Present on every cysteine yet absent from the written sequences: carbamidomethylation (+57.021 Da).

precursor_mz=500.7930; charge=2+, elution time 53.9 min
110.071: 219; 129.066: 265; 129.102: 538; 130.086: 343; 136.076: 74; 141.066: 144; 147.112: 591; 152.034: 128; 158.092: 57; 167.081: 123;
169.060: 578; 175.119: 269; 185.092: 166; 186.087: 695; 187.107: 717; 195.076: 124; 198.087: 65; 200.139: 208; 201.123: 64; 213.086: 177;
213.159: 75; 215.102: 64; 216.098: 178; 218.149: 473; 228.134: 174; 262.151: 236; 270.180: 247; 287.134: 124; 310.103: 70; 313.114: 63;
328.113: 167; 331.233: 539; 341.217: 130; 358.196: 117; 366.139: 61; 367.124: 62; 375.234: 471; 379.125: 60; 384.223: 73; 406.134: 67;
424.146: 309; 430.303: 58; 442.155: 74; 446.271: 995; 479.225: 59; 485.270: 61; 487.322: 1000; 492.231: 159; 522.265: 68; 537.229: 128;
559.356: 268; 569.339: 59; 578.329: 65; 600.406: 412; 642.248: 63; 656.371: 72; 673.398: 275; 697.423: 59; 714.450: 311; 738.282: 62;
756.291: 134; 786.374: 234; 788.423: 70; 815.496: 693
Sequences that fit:
* GQTNIGVIAK: 99%
Formula: C43H77N13O14
Monoisotopic mass: 999.5713 Da
Precursor error: +0.2 ppm
Explained intensity: 52%
Residues whose order the peaks leave open: G1-Q2
Fragment ions:
110.071: 219 = none; 129.066: 265 = none; 129.102: 538 = y1-H2O; 130.086: 343 = y1-NH3; 136.076: 74 = none; 141.066: 144 = none; 147.112: 591 = y1; 152.034: 128 = none; 158.092: 57 = a2; 167.081: 123 = none;
169.060: 578 = b2-NH3; 175.119: 269 = none; 185.092: 166 = none; 186.087: 695 = b2; 187.107: 717 = none; 195.076: 124 = none; 198.087: 65 = internal TN-H2O; 200.139: 208 = y2-H2O; 201.123: 64 = y2-NH3; 213.086: 177 = none;
213.159: 75 = internal VI; 215.102: 64 = none; 216.098: 178 = internal TN; 218.149: 473 = y2; 228.134: 174 = internal NI; 262.151: 236 = none; 270.180: 247 = internal IGV; 287.134: 124 = b3; 310.103: 70 = none; 313.114: 63 = none;
328.113: 167 = none; 331.233: 539 = y3; 341.217: 130 = internal GVIA; 358.196: 117 = none; 366.139: 61 = none; 367.124: 62 = none; 375.234: 471 = none; 379.125: 60 = none; 384.223: 73 = internal NIGV; 406.134: 67 = none;
424.146: 309 = none; 430.303: 58 = y4; 442.155: 74 = none; 446.271: 995 = none; 479.225: 59 = none; 485.270: 61 = none; 487.322: 1000 = y5; 492.231: 159 = none; 522.265: 68 = none; 537.229: 128 = none;
559.356: 268 = none; 569.339: 59 = none; 578.329: 65 = none; 600.406: 412 = y6; 642.248: 63 = none; 656.371: 72 = none; 673.398: 275 = none; 697.423: 59 = y7-NH3; 714.450: 311 = y7; 738.282: 62 = none;
756.291: 134 = none; 786.374: 234 = none; 788.423: 70 = none; 815.496: 693 = y8

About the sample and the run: Sample origin: Nautilia sp. PV-1. Experimental condition: strain: PV-1; material: cells; genome: NZ_CP026530. Enzymatic digestion was performed using trypsin. Source instrument: Q Exactive HF.